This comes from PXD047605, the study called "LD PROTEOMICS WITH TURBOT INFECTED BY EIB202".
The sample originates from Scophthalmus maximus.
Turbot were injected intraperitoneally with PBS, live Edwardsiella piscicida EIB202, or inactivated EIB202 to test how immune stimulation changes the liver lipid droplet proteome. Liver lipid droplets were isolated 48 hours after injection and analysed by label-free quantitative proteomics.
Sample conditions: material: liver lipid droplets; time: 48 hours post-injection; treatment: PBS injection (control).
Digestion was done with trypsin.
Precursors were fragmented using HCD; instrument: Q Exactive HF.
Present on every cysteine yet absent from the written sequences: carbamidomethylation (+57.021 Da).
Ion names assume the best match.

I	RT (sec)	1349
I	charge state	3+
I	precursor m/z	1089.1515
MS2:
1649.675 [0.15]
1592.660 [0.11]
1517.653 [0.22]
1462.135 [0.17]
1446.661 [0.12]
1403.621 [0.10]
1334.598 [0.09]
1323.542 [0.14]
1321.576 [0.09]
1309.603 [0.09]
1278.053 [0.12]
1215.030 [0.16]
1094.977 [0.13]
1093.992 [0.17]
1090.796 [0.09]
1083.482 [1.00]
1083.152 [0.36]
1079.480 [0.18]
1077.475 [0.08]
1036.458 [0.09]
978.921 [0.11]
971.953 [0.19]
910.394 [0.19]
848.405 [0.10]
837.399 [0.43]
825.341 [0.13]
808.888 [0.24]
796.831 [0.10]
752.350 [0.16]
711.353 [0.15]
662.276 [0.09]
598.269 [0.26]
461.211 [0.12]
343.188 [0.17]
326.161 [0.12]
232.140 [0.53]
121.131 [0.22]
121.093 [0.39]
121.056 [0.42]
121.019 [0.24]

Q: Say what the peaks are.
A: 232.140 (y2), 326.161 (b2-17), 343.188 (b2), 461.211 (y4), 598.269 (y5), 662.276 (y11^2), 711.353 (y6), 752.350 (b13^2), 796.831 (y14^2), 808.888 (b14^2), 825.341 (y15^2), 837.399 (b7), 848.405 (y7), 910.394 (y17^2), 971.953 (b18^2), 978.921 (y18^2), 1036.458 (b19^2), 1079.480 (y9), 1083.152 (precursor-18^3), 1083.482 (precursor-17^3), 1093.992 (b20^2), 1215.030 (y22^2), 1278.053 (b23^2), 1309.603 (b11), 1323.542 (y11), 1334.598 (b24^2), 1446.661 (b12), 1462.135 (y27^2), 1517.653 (b27^2), 1592.660 (y14), 1649.675 (y15)

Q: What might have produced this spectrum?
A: WRPGQPDAWTNHGLGPGDEDCAHLHNDGR (99%)

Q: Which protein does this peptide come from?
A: C-type lectin domain-containing protein (F2P81_017992, A0A6A4S713), residues 481 to 509 (not unique: other genes encoding it, 2).

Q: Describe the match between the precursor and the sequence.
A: Calc. m/z 1089.1504, error +1.1 ppm.

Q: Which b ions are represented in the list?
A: b2, b7, b11, b12, b13, b14, b18, b19, b20, b23, b24 and b27.

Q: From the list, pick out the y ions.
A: y2, y4, y5, y6, y7, y9, y11, y14, y15, y17, y18, y22 and y27.